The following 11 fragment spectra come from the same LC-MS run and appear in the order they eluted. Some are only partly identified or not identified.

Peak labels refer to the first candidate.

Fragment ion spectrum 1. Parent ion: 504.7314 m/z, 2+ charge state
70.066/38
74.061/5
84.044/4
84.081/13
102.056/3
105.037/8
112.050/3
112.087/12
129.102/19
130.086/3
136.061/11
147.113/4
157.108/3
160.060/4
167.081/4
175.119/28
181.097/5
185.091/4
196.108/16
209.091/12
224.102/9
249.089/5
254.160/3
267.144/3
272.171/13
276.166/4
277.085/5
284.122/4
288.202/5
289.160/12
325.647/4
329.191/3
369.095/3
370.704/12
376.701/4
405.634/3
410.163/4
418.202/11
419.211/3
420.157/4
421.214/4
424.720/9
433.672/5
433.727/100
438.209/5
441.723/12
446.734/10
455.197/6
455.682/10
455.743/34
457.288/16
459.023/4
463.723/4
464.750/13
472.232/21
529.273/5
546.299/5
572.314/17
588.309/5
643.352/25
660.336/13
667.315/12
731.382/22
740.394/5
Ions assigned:
mz,ion
70.066,immonium P
455.743,p-H3PO4 2+
175.119,y1
643.352,y6
572.314,y5
457.288,y4
272.171,y2
84.081,immonium K-NH3
112.087,immonium R-NH3
370.704,y7 2+
74.061,a1
284.122,internal-PAD
157.108,y1-H2O
254.160,y2-H2O
Sequence: TS[+79.9663]PADGKPR - 0.70; or T[+79.9663]SPADGKPR - 0.25

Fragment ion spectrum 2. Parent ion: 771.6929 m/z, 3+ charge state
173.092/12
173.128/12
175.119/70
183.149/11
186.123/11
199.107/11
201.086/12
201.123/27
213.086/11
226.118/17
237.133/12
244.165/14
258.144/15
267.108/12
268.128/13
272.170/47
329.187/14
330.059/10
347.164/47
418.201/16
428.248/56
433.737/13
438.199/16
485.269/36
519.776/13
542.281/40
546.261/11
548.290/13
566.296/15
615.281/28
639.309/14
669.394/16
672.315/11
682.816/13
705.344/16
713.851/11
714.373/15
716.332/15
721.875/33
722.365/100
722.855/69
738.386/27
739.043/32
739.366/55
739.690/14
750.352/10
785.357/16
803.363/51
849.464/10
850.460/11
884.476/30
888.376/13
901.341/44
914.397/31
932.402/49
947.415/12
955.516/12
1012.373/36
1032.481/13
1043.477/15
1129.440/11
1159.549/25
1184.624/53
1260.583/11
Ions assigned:
mz,ion
175.119,y1
1184.624,b13
803.363,y8-H3PO4
932.402,y9-H3PO4
347.164,y3
901.341,y8
1012.373,y9-H2O
485.269,b5
739.043,p-H3PO4 3+
884.476,b9
615.281,y6-H3PO4
1159.549,y12-H3PO4
418.201,y4
669.394,b7
716.332,y7-H3PO4
329.187,b3
433.737,b9-H2O 2+
548.290,b12-H2O 2+
519.776,b11-H2O 2+
173.092,internal-AT
955.516,b10
201.086,internal-AE
546.261,y5
1260.583,y13-H3PO4
1129.440,y10
Sequence: KAEGVALTNATGAVESTS[+79.9663]QAGDR - 0.98

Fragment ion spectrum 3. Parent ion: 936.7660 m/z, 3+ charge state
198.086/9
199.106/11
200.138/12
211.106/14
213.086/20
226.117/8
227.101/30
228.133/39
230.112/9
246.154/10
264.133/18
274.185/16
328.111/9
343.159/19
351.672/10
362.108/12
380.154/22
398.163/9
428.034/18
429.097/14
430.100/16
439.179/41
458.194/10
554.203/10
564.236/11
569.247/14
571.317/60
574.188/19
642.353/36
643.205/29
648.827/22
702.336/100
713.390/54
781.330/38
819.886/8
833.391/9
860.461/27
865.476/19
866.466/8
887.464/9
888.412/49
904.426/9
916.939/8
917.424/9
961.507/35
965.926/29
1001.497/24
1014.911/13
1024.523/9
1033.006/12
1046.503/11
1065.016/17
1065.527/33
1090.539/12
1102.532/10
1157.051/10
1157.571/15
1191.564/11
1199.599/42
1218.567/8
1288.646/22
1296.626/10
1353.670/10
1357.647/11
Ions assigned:
mz,ion
702.336,y6
888.412,y7
1199.599,y10
1065.527,y19 2+ isotope
1001.497,y8
648.827,y11 2+
343.159,y6-NH3 2+
1065.016,y19 2+
1191.564,y22-H3PO4 2+
246.154,y2
1102.532,y9
351.672,y6 2+
1353.670,y12
1157.051,y21 2+
230.112,y4-NH3 2+
398.163,b4-H3PO4
Sequence: EAQS[+79.9663]PSPPHPISM[+15.9949]GPPTLWPETEAR - 0.80; or EAQSPS[+79.9663]PPHPISM[+15.9949]GPPTLWPETEAR - 0.10

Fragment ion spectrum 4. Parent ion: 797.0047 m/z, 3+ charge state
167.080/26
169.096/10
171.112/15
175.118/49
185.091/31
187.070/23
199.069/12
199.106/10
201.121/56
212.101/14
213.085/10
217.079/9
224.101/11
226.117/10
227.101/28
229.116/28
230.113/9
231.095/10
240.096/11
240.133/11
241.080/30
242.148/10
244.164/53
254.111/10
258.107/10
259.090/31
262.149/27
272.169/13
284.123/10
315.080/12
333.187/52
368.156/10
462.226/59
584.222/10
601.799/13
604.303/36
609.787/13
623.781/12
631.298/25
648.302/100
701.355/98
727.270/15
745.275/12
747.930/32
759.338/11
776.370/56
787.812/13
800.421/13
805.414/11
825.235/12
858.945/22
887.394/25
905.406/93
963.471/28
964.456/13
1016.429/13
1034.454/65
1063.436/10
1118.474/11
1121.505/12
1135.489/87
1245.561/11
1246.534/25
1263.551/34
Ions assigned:
mz,ion
648.302,y5
905.406,y7
1135.489,y9
1034.454,y8
462.226,y4
201.121,internal-SL
776.370,y6
333.187,y3
175.118,y1
1263.551,y10
259.090,internal-EE
185.091,internal-PS
241.080,internal-EE-H2O
262.149,y2
167.080,internal-PS-H2O
887.394,y7-H2O
1246.534,y10-NH3
171.112,b2
212.101,internal-QT-H2O
1016.429,y8-H2O
1118.474,y9-NH3
240.096,internal-EQ-H2O
759.338,y6-NH3
1245.561,y10-H2O
242.148,internal-LQ
231.095,internal-TE
213.085,internal-TE-H2O
258.107,internal-EQ
230.113,internal-QT
Sequence: GLPSS[+79.9663]ASDMSLQTEEQWEASR - 0.30; or GLPSSAS[+79.9663]DMSLQTEEQWEASR - 0.25; or GLPS[+79.9663]SASDMSLQTEEQWEASR - 0.25; or GLPSSASDMS[+79.9663]LQTEEQWEASR - 0.15

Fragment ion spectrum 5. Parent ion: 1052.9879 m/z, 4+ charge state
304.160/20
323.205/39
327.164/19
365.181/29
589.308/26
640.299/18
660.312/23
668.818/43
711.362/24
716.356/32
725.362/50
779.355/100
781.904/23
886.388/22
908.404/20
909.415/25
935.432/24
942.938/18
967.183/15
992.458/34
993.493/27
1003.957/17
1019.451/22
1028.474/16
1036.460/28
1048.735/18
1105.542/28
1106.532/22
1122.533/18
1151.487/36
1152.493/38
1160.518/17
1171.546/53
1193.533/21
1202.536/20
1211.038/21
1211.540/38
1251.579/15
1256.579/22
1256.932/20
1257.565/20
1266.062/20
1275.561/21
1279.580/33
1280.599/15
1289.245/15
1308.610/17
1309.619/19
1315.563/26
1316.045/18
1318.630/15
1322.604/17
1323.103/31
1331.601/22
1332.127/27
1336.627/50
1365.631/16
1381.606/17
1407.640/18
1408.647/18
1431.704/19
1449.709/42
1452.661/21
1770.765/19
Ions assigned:
mz,ion
779.355,y7
1336.627,b13
725.362,b14 2+
668.818,b13 2+
1449.709,b14
323.205,internal-KPP
1211.540,b22-NH3 2+
1152.493,y10 isotope
1151.487,y10
1279.580,y11
716.356,b14-H2O 2+
365.181,y3
1036.460,y9
1315.563,y22-NH3 2+
781.904,b15 2+
660.312,b13-NH3 2+
1256.579,y33 3+
1331.601,y35 3+
1019.451,y9-NH3
1211.038,y21-H3PO4 2+
908.404,y8
1431.704,b14-H2O
1770.765,y15
327.164,b3-H2O
640.299,y11 2+
1048.735,p-NH3 4+
1408.647,y12 isotope
1407.640,y12
1160.518,y20-H3PO4 2+
1028.474,p-H3PO4 4+
1318.630,b13-H2O
Sequence: ESKPPKPADEEAGIIQTS[+79.9663]TEHIFSEQKDQEPTTDMSK - 0.45; or ESKPPKPADEEAGIIQTST[+79.9663]EHIFSEQKDQEPTTDMSK - 0.25; or ESKPPKPADEEAGIIQTSTEHIFS[+79.9663]EQKDQEPTTDMSK - 0.15; or other - 0.15

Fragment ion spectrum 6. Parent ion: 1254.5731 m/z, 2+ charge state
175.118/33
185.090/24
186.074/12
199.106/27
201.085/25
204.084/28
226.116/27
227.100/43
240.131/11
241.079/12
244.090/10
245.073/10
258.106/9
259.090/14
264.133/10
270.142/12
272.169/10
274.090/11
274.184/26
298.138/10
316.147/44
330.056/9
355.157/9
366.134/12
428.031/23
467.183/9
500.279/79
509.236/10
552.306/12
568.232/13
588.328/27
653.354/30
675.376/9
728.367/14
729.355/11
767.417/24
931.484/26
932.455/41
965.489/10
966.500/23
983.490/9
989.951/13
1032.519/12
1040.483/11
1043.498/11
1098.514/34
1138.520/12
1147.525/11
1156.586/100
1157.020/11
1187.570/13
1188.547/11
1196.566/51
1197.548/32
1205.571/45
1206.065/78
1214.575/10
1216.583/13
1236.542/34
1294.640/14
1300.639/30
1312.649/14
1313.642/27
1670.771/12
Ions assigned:
mz,ion
1156.586,y11
500.279,y4
1206.065,p-H3PO4 2+ isotope
1205.571,p-H3PO4 2+
1098.514,b10
175.118,y1
653.354,b6
226.116,internal-PGA
931.484,y8
274.184,y2
1312.649,y13-H3PO4
552.306,b5
1670.771,y16-H3PO4
965.489,b9-H2O
983.490,b9
Sequence: VITTHTSGWDSS[+79.9663]PGAGFQVPEVR - 0.60; or VITTHTSGWDS[+79.9663]SPGAGFQVPEVR - 0.25

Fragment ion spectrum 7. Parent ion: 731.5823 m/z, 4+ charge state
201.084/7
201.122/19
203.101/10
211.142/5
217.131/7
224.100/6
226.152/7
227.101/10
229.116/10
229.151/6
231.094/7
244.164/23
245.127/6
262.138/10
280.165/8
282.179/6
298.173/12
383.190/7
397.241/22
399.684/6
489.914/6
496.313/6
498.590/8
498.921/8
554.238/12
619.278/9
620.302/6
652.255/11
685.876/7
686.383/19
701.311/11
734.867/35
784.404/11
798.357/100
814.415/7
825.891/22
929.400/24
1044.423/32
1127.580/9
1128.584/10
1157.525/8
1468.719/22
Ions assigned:
mz,ion
798.357,y6
734.867,b15-H3PO4 2+
1044.423,y8
929.400,y7
1468.719,b15-H3PO4
201.122,internal-LD-CO
554.238,y4
701.311,y5
652.255,internal-PFYED
229.116,internal-LD
262.138,y2
1157.525,y9
201.084,internal-AE
217.131,internal-PF-CO
814.415,b7
245.127,internal-PF
399.684,y6 2+
Sequence: VDDKDKIEGVGAATS[+79.9663]AELDMPFYEDK - 0.60; or VDDKDKIEGVGAAT[+79.9663]SAELDMPFYEDK - 0.25

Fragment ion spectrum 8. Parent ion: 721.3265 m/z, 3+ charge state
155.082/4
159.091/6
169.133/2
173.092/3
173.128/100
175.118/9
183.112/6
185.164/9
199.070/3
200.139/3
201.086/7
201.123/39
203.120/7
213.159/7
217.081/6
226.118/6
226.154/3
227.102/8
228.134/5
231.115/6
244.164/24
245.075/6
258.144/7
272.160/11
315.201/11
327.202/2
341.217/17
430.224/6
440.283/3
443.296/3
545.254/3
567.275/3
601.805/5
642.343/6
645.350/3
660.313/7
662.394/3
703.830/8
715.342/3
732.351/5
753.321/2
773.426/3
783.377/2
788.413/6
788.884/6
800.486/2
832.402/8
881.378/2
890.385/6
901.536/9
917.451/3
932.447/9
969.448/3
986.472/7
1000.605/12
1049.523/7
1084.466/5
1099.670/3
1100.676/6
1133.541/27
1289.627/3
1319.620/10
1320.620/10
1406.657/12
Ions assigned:
mz,ion
173.128,a2
201.123,b2
1133.541,y10-H3PO4
244.164,y2
1406.657,y12-H3PO4
315.201,y3
272.160,b3
1320.620,y11-H3PO4 isotope
1319.620,y11-H3PO4
932.447,y17-H3PO4 2+
703.830,y12-H3PO4 2+
832.402,y15-H3PO4 2+
660.313,y11-H3PO4 2+
201.086,internal-AE
258.144,internal-EK
986.472,y9-H3PO4
159.091,immonium W
788.413,y7
788.884,y14-H3PO4 2+
183.112,b2-H2O
217.081,internal-ES
443.296,y4
567.275,y10-H3PO4 2+
226.154,y2-H2O
173.092,internal-AE-CO
917.451,y8
545.254,b6
199.070,internal-ES-H2O
200.139,internal-KA
881.378,y15 2+
Sequence: SLAESGLSWFS[+79.9663]ESEEKAPK - 0.99
Apparently also in the isolation window: IVQVVTAEAVAVLK/2 at m/z 720.45, with b2 213.159, b3 341.217, b4 440.283, y8 800.486, y9 901.536, y10 1000.605, y11 1099.670

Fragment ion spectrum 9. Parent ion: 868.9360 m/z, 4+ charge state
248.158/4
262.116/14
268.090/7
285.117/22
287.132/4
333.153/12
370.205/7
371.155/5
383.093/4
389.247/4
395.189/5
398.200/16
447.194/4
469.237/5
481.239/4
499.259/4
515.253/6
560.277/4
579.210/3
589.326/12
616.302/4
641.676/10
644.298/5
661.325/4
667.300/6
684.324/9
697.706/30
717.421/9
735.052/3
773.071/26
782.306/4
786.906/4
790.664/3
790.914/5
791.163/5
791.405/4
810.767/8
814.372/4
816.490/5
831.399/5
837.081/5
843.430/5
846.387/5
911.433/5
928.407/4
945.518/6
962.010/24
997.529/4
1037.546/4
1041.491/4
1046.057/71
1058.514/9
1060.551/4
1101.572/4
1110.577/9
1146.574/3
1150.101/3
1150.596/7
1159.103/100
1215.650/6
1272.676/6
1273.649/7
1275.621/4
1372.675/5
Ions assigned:
mz,ion
1159.103,y21 2+
1046.057,y19 2+
697.706,y19 3+
773.071,y21 3+
962.010,y17 2+
285.117,b3-H3PO4
398.200,b4-H3PO4
262.116,internal-FN
589.326,y5
333.153,internal-NAF
641.676,y17 3+
717.421,y6
1058.514,b10-H3PO4
684.324,b7-H3PO4
1110.577,y20 2+
810.767,y22 3+
1150.596,y21-NH3 2+
1215.650,y22 2+
1272.676,y23 2+
816.490,y7
395.189,internal-PEPA
831.399,b8-H3PO4
1037.546,y19-NH3 2+
287.132,internal-TNA
389.247,y3
997.529,y18 2+
447.194,internal-NAFN
1060.551,y9
1101.572,y20-H2O 2+
782.306,b7
786.906,y14 2+
383.093,b3
1150.101,y21-H2O 2+
579.210,b5-H2O
Sequence: S[+79.9663]QSLTNAFNLPEPAPPRPSLSQDEVKAETIR - 0.55; or SQS[+79.9663]LTNAFNLPEPAPPRPSLSQDEVKAETIR - 0.40

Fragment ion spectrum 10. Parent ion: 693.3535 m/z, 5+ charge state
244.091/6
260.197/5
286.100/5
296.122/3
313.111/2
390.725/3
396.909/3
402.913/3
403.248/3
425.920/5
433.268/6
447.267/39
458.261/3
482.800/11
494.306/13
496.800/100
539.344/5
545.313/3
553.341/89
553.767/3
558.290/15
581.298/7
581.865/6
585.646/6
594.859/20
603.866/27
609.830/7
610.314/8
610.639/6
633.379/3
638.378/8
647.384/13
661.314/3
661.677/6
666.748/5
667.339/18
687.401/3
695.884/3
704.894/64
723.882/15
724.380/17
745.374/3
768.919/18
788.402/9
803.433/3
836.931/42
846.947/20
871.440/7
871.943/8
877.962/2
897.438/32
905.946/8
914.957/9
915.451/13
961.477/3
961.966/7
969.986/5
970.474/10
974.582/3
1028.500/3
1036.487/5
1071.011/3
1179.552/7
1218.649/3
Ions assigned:
mz,ion
496.800,b9 2+
553.341,b10 2+
704.894,b13 2+
836.931,y14 2+
447.267,b8 2+
603.866,b11 2+
594.859,b11-H2O 2+
846.947,b16-H3PO4 2+
768.919,b14 2+
667.339,y11 2+
724.380,y12 2+ isotope
723.882,y12 2+
558.290,y14 3+
647.384,b12 2+
915.451,y16-H3PO4 2+ isotope
494.306,y4
914.957,y16-H3PO4 2+
788.402,y13 2+
638.378,b12-H2O 2+
871.943,y15-H3PO4 2+ isotope
609.830,y10 2+
871.440,y15-H3PO4 2+
244.091,internal-DQ
260.197,y2
403.248,b11 3+ isotope
545.313,y9 2+
390.725,b7 2+
974.582,y8
695.884,b13-H2O 2+
803.433,b15-H2O 2+
402.913,b11 3+
1218.649,y10
Sequence: RRPTPATLVLTSDQSS[+79.9663]PEIDEDRIPNPHLK - 0.95

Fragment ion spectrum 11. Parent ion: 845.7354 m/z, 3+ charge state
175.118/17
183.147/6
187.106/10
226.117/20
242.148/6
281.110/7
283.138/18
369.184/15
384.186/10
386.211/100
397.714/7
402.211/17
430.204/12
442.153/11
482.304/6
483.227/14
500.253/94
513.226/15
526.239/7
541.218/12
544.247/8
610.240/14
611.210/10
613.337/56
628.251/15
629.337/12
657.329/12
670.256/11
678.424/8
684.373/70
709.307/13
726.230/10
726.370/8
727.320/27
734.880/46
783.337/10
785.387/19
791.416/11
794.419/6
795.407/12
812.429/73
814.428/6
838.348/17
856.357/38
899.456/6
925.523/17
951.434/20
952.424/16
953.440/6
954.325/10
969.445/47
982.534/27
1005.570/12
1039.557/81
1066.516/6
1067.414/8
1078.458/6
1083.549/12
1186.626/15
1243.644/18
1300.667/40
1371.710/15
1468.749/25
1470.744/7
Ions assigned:
mz,ion
386.211,y3
500.253,y4
1039.557,y10
812.429,y7
684.373,y6
613.337,y5
969.445,b9-H3PO4
734.880,y15 2+
1300.667,y13
856.357,b8-H3PO4
727.320,b7-H3PO4
982.534,y9
1468.749,y15
226.117,internal-PAG
1243.644,y12
283.138,internal-PAGG
925.523,y8
175.118,y1
369.184,y3-NH3
628.251,b6-H3PO4
1371.710,y14
513.226,b5-H3PO4
1186.626,y11
483.227,y4-NH3
430.204,internal-PAGGF
795.407,y7-NH3
791.416,y16 2+
187.106,b2
384.186,b4-H3PO4
726.230,b6
1067.414,b9
726.370,y15-NH3 2+
242.148,internal-LQ
Sequence: SVS[+79.9663]QEDVELPAGGFGGLQALNPNR - 0.90; or S[+79.9663]VSQEDVELPAGGFGGLQALNPNR - 0.05

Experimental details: Species in the dataset: Macaca mulatta and Rattus norvegicus. Sample conditions: material: dorsolateral prefrontal cortex; time: 25.3 years of age; age group: aged; extract: heat-stable fraction, TiO2 phosphopeptide enrichment. The digest was prepared with trypsin. Acquisition instrument: Q Exactive.